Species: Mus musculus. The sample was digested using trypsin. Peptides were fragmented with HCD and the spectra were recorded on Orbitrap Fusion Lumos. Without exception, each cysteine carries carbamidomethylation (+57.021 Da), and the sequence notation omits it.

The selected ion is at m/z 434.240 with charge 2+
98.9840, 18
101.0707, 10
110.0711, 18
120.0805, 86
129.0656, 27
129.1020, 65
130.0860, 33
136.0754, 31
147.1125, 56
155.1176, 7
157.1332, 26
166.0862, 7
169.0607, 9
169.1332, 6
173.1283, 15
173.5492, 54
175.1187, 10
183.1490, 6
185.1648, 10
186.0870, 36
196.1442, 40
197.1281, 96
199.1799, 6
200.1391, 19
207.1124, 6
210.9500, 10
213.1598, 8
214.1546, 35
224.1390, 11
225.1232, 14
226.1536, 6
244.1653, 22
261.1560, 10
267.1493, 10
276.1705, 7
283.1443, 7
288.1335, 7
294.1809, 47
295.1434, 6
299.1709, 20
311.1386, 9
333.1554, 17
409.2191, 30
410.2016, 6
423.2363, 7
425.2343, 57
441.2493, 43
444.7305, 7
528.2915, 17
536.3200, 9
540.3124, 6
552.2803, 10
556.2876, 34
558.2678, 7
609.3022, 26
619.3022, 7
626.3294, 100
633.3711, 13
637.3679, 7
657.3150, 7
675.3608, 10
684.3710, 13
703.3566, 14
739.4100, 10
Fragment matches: 147.1125 (y1+); 294.1809 (y2+); 441.2493 (y3+); 626.3294 (y5+); 739.4100 (y6+); 299.1709 (b3+); 129.1020 (y1-H2O+); 130.0860 (y1-NH3+); 276.1705 (y2-H2O+); 423.2363 (y3-H2O+); 552.2803 (y4-NH3+); 609.3022 (y5-NH3+); 224.1390 (b2-H2O+); 225.1232 (b2-NH3+); 409.2191 (b4-H2O+); 410.2016 (b4-NH3+); 556.2876 (b5-H2O+); 703.3566 (b6-H2O+); 101.0707 (a1+); 214.1546 (a2+); 425.2343 (precursor-H2O++); 186.0870 (int. GQ); 267.1493 (int. FF-CO); 295.1434 (int. FF); 333.1554 (int. GQF); 120.0805 (F immonium)
Candidates, best first:
1. QIGQFFK (prob. 99%)
Formula: C42H62N10O10
Calculated mass: 866.4650 Da
Share of listed intensity explained: 57%
Backbone bonds with an ion: 6 of 6
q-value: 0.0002
Source protein: Cationic amino acid transporter 2 (Slc7a2, P18581)
Residues: 145-151